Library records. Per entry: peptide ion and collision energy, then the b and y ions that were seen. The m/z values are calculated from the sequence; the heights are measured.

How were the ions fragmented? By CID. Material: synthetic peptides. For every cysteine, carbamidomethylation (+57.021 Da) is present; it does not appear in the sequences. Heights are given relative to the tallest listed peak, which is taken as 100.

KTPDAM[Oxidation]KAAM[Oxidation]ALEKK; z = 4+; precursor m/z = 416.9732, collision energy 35
[138.11,6] [y2(2+)]
[147.11,2] [y1]
[173.12,1] [y4(3+)]
[196.80,1] [y5(3+)]
[202.63,1] [y3(2+)]
[221.62,1] [b4(2+)]
[230.15,2] [b2]
[257.14,1] [b5(2+)]
[259.17,1] [y4(2+)]
[275.21,7] [y2]
[293.17,1] [y8(3+)]
[294.69,1] [y5(2+)]
[327.20,1] [b3]
[330.65,1] [b6(2+)]
[335.86,1] [y9(3+)]
[359.84,5] [b10(3+)]
[368.21,2] [y6(2+)]
[383.52,1] [b11(3+)]
[384.88,6] [y10(3+)]
[394.70,1] [b7(2+)]
[403.73,1] [y7(2+)]
[404.25,13] [y3]
[408.55,90] [y11(3+)]
[421.21,1] [b12(3+)]
[430.22,1] [b8(2+)]
[439.24,9] [y8(2+)]
[442.23,12] [b4]
[446.90,1] [y12(3+)]
[464.23,1] [b13(3+)]
[465.74,4] [b9(2+)]
[479.25,100] [y13(3+)]
[503.29,9] [y9(2+)]
[506.93,19] [b14(3+)]
[512.93,77] [y14(3+)]
[513.27,77] [b5]
[517.33,6] [y4]
[539.26,3] [b10(2+)]
[574.78,9] [b11(2+)]
[576.81,2] [y10(2+)]
[588.37,5] [y5]
[612.33,4] [y11(2+)]
[631.32,1] [b12(2+)]
[660.30,2] [b6]
[669.84,7] [y12(2+)]
[695.84,14] [b13(2+)]
[718.37,1] [y13(2+)]
[735.41,1] [y6]
[759.89,1] [b14(2+)]
[788.40,1] [b7]
[806.44,1] [y7]
[859.43,1] [b8]
[877.48,1] [y8]
[930.47,1] [b9]
[1005.58,1] [y9]
[1077.51,1] [b10]

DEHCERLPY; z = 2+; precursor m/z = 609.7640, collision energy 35
[182.08,1] [y1]
[245.08,1] [b2]
[279.13,31] [y2]
[336.11,1] [b5(2+)]
[339.18,6] [y5(2+)]
[382.14,8] [b3]
[392.22,4] [y3]
[414.16,7] [b6(2+)]
[419.20,1] [y6(2+)]
[470.70,8] [b7(2+)]
[487.73,100] [y7(2+)]
[519.23,15] [b8(2+)]
[542.17,4] [b4]
[548.32,11] [y4]
[552.25,11] [y8(2+)]
[671.21,4] [b5]
[677.36,16] [y5]
[827.31,9] [b6]
[837.39,46] [y6]
[940.39,38] [b7]
[974.45,5] [y7]
[1037.45,1] [b8]
[1103.49,1] [y8]

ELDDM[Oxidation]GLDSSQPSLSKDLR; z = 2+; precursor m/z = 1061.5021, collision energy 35
[403.23,5] [y3]
[473.19,3] [b4]
[522.30,1] [y9(2+)]
[531.32,1] [y4]
[609.33,3] [y11(2+)]
[618.36,10] [y5]
[620.22,1] [b5]
[677.24,1] [b6]
[731.44,5] [y6]
[751.89,5] [y14(2+)]
[790.33,2] [b7]
[818.47,6] [y7]
[825.41,37] [y15(2+)]
[860.39,3] [b16(2+)]
[882.93,38] [y16(2+)]
[905.36,21] [b8]
[915.53,61] [y8]
[940.44,14] [y17(2+)]
[974.45,4] [b18(2+)]
[992.39,3] [b9]
[996.98,7] [y18(2+)]
[1043.58,100] [y9]
[1079.42,1] [b10]
[1130.62,11] [y10]
[1207.48,8] [b11]
[1217.65,59] [y11]
[1332.68,8] [y12]
[1391.56,1] [b13]
[1445.76,3] [y13]
[1502.78,3] [y14]
[1504.65,2] [b14]
[1591.68,1] [b15]
[1649.82,1] [y15]
[1719.77,1] [b16]
[1764.84,1] [y16]
[1834.80,13] [b17]
[1879.87,1] [y17]
[1947.89,3] [b18]
[1992.95,1] [y18]

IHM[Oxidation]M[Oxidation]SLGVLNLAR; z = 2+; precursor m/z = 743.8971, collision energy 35
[246.16,3] [y2]
[251.15,30] [b2]
[343.22,4] [y6(2+)]
[359.24,7] [y3]
[373.17,2] [b6(2+)]
[398.19,14] [b3]
[428.27,1] [y8(2+)]
[451.22,4] [b8(2+)]
[473.28,23] [y4]
[545.22,11] [b4]
[545.31,11] [y10(2+)]
[564.78,6] [b10(2+)]
[586.37,43] [y5]
[618.83,27] [y11(2+)]
[621.32,9] [b11(2+)]
[632.25,11] [b5]
[685.44,14] [y6]
[687.36,100] [y12(2+)]
[802.36,7] [b7]
[855.54,15] [y8]
[901.43,22] [b8]
[942.57,31] [y9]
[1014.51,16] [b9]
[1089.61,23] [y10]
[1128.55,5] [b10]
[1236.64,85] [y11]
[1241.64,7] [b11]
[1312.68,17] [b12]

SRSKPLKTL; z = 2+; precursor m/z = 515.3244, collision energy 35
[230.14,1] [b4(2+)]
[233.15,4] [y2]
[244.14,2] [b2]
[278.66,1] [b5(2+)]
[331.17,1] [b3]
[335.21,1] [b6(2+)]
[361.24,4] [y3]
[393.76,1] [y7(2+)]
[399.25,100] [b7(2+)]
[449.78,58] [b8(2+)]
[459.27,31] [b4]
[471.81,2] [y8(2+)]
[571.38,4] [y5]
[669.40,12] [b6]
[699.48,1] [y6]
[786.51,1] [y7]
[797.50,11] [b7]
[898.55,6] [b8]
[942.61,1] [y8]

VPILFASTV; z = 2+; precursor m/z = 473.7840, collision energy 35
[219.13,37] [y2]
[306.17,71] [y3]
[310.21,4] [b3]
[377.20,46] [y4]
[423.30,88] [b4]
[524.27,13] [y5]
[570.36,100] [b5]
[637.36,9] [y6]
[641.40,84] [b6]
[728.43,31] [b7]
[829.48,83] [b8]
[847.49,4] [y8]

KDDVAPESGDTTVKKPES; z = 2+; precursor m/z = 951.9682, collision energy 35
[332.15,24] [y3]
[359.16,9] [b3]
[450.21,1] [b9(2+)]
[458.22,6] [b4]
[460.24,22] [y4]
[529.26,33] [b5]
[531.28,2] [y10(2+)]
[558.25,5] [b11(2+)]
[588.34,17] [y5]
[626.31,4] [b6]
[639.31,2] [y12(2+)]
[658.30,3] [b13(2+)]
[687.40,23] [y6]
[687.84,23] [y13(2+)]
[722.35,5] [b14(2+)]
[723.36,11] [y14(2+)]
[755.36,20] [b7]
[772.89,41] [y15(2+)]
[786.40,84] [b15(2+)]
[788.45,8] [y7]
[830.41,57] [y16(2+)]
[834.93,6] [b16(2+)]
[842.39,8] [b8]
[887.92,34] [y17(2+)]
[889.50,53] [y8]
[899.41,79] [b9]
[899.45,79] [b17(2+)]
[1004.53,4] [y9]
[1014.44,39] [b10]
[1061.55,8] [y10]
[1115.49,8] [b11]
[1148.58,19] [y11]
[1216.53,8] [b12]
[1277.62,3] [y12]
[1315.60,43] [b13]
[1374.67,100] [y13]
[1443.70,34] [b14]
[1445.71,29] [y14]
[1544.78,7] [y15]
[1571.79,54] [b15]
[1659.81,3] [y16]
[1774.83,1] [y17]

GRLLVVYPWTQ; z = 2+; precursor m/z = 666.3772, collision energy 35
[214.13,1] [b2]
[248.12,7] [y2]
[270.19,1] [b5(2+)]
[327.21,1] [b3]
[401.25,1] [b7(2+)]
[434.20,2] [y3]
[440.30,4] [b4]
[449.78,1] [b8(2+)]
[531.26,88] [y4]
[539.37,18] [b5]
[542.82,1] [b9(2+)]
[593.34,17] [b10(2+)]
[637.87,1] [y10(2+)]
[638.43,84] [b6]
[694.32,75] [y5]
[793.39,12] [y6]
[801.50,100] [b7]
[892.46,3] [y7]
[898.55,2] [b8]
[1005.54,1] [y8]
[1084.63,14] [b9]
[1118.62,1] [y9]
[1185.68,14] [b10]